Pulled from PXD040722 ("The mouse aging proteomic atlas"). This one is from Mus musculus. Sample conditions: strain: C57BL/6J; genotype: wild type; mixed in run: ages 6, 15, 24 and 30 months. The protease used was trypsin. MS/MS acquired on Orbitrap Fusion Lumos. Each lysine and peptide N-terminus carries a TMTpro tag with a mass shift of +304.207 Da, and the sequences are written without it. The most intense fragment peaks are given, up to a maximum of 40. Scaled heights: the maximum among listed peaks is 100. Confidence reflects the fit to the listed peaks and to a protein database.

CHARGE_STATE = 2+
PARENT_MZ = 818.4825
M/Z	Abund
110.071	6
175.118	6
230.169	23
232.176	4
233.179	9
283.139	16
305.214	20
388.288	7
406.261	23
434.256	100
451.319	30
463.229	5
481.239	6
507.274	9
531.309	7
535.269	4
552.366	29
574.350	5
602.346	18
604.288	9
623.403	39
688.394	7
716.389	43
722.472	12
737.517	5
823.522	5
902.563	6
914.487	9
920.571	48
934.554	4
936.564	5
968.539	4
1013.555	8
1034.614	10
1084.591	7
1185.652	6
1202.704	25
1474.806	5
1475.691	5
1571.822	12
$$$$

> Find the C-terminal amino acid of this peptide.
That is lysine (K).

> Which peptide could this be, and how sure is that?
EPANPTVATK
Posterior probability: 99%

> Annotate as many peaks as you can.
434.26 [b1] | 920.57 [y6] | 716.39 [b4] | 623.40 [y3] | 451.32 [y1] | 552.37 [y2] | 1202.70 [y9] | 406.26 [a1] | 305.21 [whole tag] | 602.35 [b3] | 283.14 [PAN internal] | 722.47 [y4] | 1034.61 [y7] | 914.49 [b6] | 1013.56 [b7] | 688.39 [a4] | 1084.59 [b8] | 531.31 [b2] | 902.56 [y6-H2O] | 481.24 [PANPT internal] | 574.35 [a3] | 823.52 [y5]

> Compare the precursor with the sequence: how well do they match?
Error in ppm: +1.0 (calculated m/z 818.4817).

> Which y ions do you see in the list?
y1, y2, y3, y4, y5, y6, y7 and y9.